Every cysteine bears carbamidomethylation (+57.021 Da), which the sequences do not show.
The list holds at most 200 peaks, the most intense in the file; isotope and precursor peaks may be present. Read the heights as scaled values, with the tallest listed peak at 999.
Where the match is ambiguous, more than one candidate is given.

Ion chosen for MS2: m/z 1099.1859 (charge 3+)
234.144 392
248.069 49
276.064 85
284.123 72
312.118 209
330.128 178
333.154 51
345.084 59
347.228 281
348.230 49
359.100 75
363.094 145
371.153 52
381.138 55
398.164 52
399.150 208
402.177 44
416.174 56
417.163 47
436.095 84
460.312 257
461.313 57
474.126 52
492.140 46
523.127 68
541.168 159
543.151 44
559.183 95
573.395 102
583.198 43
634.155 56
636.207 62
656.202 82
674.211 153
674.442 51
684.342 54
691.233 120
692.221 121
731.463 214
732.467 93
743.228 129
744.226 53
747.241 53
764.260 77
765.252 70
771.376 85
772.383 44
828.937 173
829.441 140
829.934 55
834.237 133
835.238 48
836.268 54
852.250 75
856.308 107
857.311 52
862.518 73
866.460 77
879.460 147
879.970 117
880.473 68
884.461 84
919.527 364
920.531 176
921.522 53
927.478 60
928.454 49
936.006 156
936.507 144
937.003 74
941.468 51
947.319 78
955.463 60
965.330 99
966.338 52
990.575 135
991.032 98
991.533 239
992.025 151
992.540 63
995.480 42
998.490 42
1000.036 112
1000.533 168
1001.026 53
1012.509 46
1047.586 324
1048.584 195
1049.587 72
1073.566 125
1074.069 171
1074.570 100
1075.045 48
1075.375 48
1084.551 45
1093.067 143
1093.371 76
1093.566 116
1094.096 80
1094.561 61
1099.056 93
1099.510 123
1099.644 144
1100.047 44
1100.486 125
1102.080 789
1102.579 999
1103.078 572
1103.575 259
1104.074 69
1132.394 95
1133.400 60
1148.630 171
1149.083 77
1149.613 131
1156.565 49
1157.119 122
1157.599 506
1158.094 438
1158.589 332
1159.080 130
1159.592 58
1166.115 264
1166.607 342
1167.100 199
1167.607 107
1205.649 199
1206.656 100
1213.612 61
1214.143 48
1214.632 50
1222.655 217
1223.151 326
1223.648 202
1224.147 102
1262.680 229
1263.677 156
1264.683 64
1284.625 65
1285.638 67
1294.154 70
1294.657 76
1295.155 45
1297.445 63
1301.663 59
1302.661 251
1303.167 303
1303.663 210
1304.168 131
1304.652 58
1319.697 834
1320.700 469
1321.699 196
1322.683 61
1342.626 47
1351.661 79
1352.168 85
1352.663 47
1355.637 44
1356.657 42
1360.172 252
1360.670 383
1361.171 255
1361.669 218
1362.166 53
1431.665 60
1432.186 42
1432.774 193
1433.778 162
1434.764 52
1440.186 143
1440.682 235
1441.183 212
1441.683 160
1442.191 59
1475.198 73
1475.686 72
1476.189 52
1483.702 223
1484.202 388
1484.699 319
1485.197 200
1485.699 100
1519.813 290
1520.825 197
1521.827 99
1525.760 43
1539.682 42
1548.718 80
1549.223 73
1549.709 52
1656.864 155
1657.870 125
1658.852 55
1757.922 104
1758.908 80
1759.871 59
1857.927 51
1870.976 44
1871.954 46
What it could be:
1. EAESCDCLQGFQLTHSLGGGTGAGMGTLLISK [very high]
Mods: only the fixed ones
Molecular formula: C137H223N39O49S3
Calculated monoisotopic mass: 3294.5319 Da
Matched intensity: 79%
Backbone bonds with an ion: 28 of 31
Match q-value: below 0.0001
Fragment ions:
234.144,y2
248.069,internal-SC
276.064,internal-CD
312.118,b3-H2O
330.128,b3
333.154,internal-QGF
345.084,internal-SCD-H2O
347.228,y3
348.230,y3 M+1
363.094,internal-SCD
399.150,b4-H2O
402.177,internal-CLQ
417.163,b4
436.095,internal-CDC
460.312,y4
461.313,y4 M+1
492.140,internal-ESCD
523.127,internal-SCDC
559.183,b5-H2O
573.395,y5
674.211,b6-H2O
674.442,y6
692.221,b6
731.463,y7
732.467,y7 M+1
828.937,y18++
829.441,y18++ M+1
834.237,b7-H2O
835.238,b7-H2O M+1
852.250,b7
862.518,y8
879.460,y19++
919.527,y9
920.531,y9 M+1
927.478,y20-NH3++
936.006,y20++
936.507,y20++ M+1
937.003,y20++ M+2
947.319,b8-H2O
965.330,b8
966.338,b8 M+1
990.575,y10
991.032,y21-H2O++
991.533,y21-NH3++
1000.036,y21++
1000.533,y21++ M+1
1047.586,y11
1048.584,y11 M+1
1049.587,y11 M+2
1073.566,y22++
1074.069,y22++ M+1
1074.570,y22++ M+2
1093.067,y23-H2O++
1093.566,y23-H2O++ M+1
1102.080,y23++
1102.579,y23++ M+1
1103.078,y23++ M+2
1103.575,y23++ M+3
1132.394,b10-H2O
1133.400,b10-H2O M+1
1148.630,y12
1157.119,y24-H2O++
1157.599,y24-NH3++
1158.094,y24-NH3++ M+1
1158.589,y24-NH3++ M+2
1166.115,y24++
1166.607,y24++ M+1
1167.100,y24++ M+2
1167.607,y24++ M+3
1205.649,y13
1206.656,y13 M+1
1214.143,y25-NH3++
1222.655,y25++
1223.151,y25++ M+1
1223.648,y25++ M+2
1224.147,y25++ M+3
1262.680,y14
1263.677,y14 M+1
1264.683,y14 M+2
1294.154,y26-NH3++
1294.657,y26-NH3++ M+1
1295.155,y26-NH3++ M+2
1302.661,y26++
1303.167,y26++ M+1
1303.663,y26++ M+2
1304.168,y26++ M+3
1319.697,y15
1320.700,y15 M+1
1321.699,y15 M+2
1351.661,y27-NH3++
1352.168,y27-NH3++ M+1
1352.663,y27-NH3++ M+2
1360.172,y27++
1360.670,y27++ M+1
1361.171,y27++ M+2
1361.669,y27++ M+3
1431.665,y28-NH3++
1432.774,y16
1433.778,y16 M+1
1440.186,y28++
1440.682,y28++ M+1
1441.183,y28++ M+2
1441.683,y28++ M+3
1475.198,y29-NH3++
1483.702,y29++
1484.202,y29++ M+1
1484.699,y29++ M+2
1485.197,y29++ M+3
1519.813,y17
1520.825,y17 M+1
1521.827,y17 M+2
1656.864,y18
1657.870,y18 M+1
1757.922,y19
1870.976,y20

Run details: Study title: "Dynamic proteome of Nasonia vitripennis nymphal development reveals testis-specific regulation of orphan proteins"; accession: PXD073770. The sample originates from Nasonia vitripennis. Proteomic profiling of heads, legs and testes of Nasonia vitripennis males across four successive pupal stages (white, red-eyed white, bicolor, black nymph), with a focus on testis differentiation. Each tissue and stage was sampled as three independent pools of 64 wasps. Enzyme used for proteolysis: trypsin. Source instrument: Q Exactive HF.